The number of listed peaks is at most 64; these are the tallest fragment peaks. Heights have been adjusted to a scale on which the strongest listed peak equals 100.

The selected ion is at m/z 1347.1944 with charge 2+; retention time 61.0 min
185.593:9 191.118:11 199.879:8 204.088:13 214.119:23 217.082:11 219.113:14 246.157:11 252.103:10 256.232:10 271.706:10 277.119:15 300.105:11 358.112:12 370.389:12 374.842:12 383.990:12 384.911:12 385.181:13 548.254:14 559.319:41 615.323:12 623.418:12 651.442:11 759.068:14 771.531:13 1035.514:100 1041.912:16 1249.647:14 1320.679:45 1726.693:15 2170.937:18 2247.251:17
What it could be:
* AAAFEGALTDAELLATLPTYDEAIAR (60%)
Observed mass: 2692.374 Da
Fragment assignments: 191.118 is AF-CO internal, 214.119 is b3, 217.082 is TD internal, 219.113 is AF internal, 246.157 is y2, 277.119 is FE internal, 559.319 is y5, 1035.514 is y9, 1249.647 is y11, 1320.679 is y12

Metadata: The specimen is from Vibrio anguillarum. Cleavage enzyme: trypsin. Instrument: Q Exactive (fragmentation by HCD).